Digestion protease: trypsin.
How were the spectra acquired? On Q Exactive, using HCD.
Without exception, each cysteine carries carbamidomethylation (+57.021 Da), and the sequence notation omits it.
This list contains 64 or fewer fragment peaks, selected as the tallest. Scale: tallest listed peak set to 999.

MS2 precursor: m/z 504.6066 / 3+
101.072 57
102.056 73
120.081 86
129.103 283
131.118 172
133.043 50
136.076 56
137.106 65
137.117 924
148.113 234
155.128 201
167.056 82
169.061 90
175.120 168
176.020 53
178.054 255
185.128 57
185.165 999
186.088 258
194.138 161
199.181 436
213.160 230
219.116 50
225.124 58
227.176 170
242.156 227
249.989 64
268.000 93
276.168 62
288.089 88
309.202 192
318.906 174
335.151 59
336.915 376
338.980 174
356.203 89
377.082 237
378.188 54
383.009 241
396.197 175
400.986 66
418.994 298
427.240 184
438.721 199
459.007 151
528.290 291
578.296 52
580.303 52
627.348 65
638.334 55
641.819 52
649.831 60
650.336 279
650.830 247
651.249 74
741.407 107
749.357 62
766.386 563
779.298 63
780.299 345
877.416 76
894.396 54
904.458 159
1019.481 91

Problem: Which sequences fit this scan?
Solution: IVSGK(+8.01)DYNVTANSK(+8.01)
Confidence: 99%
Close rivals: none in contention

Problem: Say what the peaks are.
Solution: 136.076 [Imm-Y]; 137.117 [y1-H2O]; 155.128 [y1]; 185.165 [a2]; 213.160 [b2]; 242.156 [y2]; 356.203 [y3]; 396.197 [internal SGK(+8.01)D]; 427.240 [y4]; 528.290 [y5]; 578.296 [y10++]; 627.348 [y6]; 641.819 [y12-NH3++]; 650.336 [y12++]; 741.407 [y7]; 904.458 [y8]; 1019.481 [y9]

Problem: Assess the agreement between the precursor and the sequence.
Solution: The deviation from the calculated m/z of 504.6060 is +1.2 ppm.